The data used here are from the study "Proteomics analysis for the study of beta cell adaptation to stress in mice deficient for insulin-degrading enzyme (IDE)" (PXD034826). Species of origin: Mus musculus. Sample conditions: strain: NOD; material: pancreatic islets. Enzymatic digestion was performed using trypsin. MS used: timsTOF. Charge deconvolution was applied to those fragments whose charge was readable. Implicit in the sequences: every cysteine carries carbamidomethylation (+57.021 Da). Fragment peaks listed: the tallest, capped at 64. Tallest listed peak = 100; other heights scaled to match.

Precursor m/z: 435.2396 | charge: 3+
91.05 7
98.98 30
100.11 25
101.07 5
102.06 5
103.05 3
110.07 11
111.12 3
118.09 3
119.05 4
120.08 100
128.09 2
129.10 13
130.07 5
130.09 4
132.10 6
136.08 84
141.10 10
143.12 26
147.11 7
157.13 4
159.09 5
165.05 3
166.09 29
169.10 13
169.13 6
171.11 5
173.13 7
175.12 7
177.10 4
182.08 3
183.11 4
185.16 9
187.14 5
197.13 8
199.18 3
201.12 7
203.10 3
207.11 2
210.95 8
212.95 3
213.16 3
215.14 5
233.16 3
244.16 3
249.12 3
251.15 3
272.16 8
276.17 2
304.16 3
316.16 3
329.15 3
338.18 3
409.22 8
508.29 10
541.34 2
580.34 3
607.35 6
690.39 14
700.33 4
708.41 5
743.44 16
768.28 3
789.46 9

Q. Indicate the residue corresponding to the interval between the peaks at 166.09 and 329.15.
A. The match is tyrosine (Y): gap 163.06, residue mass 163.06.

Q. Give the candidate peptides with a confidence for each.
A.
1. VTHAVVTVPAYF | near certain

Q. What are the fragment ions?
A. y1 = 166.09, y2 = 329.15, b2 = 201.12, b3 = 338.18, b4 = 409.22, b5 = 508.29, b6 = 607.35, b7 = 708.41, b2-H2O = 183.11, b7-H2O = 690.39, b8-H2O = 789.46, a2 = 173.13, PA-CO internal = 141.10, AV-CO internal = 143.12, PA internal = 169.10, VP-CO internal = 169.13, AV internal = 171.11, VP internal = 197.13, imm. H = 110.07, imm. F = 120.08, imm. Y = 136.08